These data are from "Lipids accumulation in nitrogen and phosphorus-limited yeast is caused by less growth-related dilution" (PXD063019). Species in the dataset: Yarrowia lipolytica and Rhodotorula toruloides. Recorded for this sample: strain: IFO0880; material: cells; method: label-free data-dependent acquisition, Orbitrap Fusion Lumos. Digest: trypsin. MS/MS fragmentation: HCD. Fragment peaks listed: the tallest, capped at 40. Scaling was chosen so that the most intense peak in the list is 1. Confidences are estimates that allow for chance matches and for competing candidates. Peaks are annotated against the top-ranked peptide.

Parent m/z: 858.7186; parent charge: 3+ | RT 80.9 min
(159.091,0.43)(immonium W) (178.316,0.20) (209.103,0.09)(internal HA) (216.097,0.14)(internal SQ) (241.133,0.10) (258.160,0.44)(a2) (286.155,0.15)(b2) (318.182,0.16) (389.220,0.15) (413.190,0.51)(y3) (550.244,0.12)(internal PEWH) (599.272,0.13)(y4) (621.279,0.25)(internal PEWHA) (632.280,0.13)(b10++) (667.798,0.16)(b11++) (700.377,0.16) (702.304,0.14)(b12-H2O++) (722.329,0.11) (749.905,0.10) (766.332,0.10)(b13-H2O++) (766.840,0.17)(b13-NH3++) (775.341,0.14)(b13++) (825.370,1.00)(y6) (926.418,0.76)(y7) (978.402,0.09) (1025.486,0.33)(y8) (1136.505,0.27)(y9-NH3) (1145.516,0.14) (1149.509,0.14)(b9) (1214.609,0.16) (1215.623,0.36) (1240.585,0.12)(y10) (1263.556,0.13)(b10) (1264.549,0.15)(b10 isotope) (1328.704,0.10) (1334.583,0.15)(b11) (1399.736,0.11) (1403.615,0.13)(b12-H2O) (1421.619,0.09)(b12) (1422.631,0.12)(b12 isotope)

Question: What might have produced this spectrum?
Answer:
- WVDFVSHDYNASQVTPEWHAW, 99%